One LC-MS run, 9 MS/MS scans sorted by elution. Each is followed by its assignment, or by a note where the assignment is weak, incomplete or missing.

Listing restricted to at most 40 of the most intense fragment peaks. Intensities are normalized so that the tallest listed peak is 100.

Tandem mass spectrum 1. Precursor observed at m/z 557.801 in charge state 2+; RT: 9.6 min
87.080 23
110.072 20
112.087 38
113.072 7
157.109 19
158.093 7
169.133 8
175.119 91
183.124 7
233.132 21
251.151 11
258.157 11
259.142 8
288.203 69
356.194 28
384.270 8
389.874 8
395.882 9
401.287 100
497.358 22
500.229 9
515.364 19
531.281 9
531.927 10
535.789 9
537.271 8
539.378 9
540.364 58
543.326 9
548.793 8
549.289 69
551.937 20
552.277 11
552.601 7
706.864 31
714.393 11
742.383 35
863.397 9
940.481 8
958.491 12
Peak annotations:
y1 +R 175.12
y5 543.33
y10 958.49
b8 742.38
b10 +PT 940.48
y1-H2O 157.11
y1-NH3 158.09
y2-H2O 258.16
y2-NH3 259.14
y3-NH3 356.19
parent-H2O++ 548.79
parent-NH3++ 549.29
immonium R-NH3 112.09
Candidates, best first:
1. RATGGEAVPTR - 85%

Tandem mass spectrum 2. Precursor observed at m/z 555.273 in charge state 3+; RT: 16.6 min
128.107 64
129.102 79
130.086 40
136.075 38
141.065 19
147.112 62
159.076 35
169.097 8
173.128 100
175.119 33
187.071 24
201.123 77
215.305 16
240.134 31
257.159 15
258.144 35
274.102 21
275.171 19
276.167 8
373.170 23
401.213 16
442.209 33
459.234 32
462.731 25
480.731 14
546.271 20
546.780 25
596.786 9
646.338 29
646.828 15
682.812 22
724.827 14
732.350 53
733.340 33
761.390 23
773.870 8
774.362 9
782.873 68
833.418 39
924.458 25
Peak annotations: none
Candidates, best first: unknown

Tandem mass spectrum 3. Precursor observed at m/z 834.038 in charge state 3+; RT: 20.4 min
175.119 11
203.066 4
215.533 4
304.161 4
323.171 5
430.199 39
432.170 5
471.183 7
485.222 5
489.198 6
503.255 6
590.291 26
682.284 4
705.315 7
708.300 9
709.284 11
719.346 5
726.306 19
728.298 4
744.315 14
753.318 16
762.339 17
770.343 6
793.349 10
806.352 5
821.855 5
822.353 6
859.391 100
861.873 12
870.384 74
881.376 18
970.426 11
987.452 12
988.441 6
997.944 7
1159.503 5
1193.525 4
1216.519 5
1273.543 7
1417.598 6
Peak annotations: none
Candidates, best first: none found

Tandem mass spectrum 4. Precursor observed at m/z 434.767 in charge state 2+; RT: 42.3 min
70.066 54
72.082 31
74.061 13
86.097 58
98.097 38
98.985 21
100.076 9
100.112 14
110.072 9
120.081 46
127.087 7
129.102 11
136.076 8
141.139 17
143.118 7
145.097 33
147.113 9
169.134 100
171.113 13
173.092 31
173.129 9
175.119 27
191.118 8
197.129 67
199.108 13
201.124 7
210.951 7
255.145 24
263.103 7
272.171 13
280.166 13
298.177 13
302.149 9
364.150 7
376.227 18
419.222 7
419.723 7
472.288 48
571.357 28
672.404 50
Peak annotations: none
Candidates, best first: unassigned

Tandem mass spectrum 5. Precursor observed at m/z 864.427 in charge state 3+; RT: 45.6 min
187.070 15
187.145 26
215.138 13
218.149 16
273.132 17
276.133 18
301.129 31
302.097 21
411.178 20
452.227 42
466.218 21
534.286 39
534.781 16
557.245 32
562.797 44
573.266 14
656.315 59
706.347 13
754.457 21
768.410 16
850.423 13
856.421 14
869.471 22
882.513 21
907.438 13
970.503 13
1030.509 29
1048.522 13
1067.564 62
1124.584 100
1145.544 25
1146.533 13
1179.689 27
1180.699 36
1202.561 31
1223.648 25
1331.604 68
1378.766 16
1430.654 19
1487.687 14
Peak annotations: none
Candidates, best first: unknown

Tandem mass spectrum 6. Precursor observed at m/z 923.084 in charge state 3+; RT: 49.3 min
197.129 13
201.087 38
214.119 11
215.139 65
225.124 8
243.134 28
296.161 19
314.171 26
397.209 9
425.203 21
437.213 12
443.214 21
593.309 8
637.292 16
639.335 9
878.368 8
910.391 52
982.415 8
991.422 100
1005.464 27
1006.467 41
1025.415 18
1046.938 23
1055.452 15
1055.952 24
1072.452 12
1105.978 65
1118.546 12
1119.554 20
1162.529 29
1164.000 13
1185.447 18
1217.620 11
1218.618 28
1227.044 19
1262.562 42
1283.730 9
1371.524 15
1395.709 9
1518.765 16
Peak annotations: none
Candidates, best first: no reliable match
A peptide near this m/z would explain some peaks: EIAELTQPERVEWC(+57.02)DGSEAEFDR (3+), giving b2 243.13, b3 314.17, y3 437.21, b4 443.21, y5 637.29, y8 910.39, y9 1025.42, y10 1185.45, y11 1371.52, b12 1395.71

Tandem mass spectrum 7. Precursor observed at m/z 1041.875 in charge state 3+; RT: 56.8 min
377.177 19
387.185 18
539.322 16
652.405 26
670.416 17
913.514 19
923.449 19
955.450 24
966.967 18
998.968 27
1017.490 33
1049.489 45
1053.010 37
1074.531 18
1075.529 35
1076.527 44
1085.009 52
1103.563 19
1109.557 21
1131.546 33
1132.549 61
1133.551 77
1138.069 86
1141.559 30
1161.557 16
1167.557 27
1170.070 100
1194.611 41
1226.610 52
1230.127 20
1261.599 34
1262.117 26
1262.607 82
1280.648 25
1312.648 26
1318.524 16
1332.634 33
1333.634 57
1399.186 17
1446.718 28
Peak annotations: none
Candidates, best first: no confident match

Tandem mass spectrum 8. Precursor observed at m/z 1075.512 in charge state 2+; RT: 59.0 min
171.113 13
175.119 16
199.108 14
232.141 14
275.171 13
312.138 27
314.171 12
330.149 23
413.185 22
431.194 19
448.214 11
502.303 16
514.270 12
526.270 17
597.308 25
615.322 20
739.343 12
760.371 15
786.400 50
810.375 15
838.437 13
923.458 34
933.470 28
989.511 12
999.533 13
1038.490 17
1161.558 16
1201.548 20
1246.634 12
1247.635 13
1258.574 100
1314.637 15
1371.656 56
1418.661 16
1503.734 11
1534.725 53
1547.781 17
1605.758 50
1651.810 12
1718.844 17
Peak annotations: none
Candidates, best first: unknown

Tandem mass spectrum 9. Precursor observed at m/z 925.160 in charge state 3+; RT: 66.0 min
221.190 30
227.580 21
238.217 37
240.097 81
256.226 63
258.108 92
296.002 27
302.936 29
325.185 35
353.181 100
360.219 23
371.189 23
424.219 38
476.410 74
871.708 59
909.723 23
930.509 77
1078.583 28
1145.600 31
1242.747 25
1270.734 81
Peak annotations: none
Candidates, best first: unidentified

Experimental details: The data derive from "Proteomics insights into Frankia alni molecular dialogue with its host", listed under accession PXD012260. The sample material stems from Frankia alni ACN14a. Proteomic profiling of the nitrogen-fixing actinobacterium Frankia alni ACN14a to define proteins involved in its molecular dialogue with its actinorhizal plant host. Recorded for this sample: strain: ACN14a. The protease here was trypsin. Measured on Q Exactive.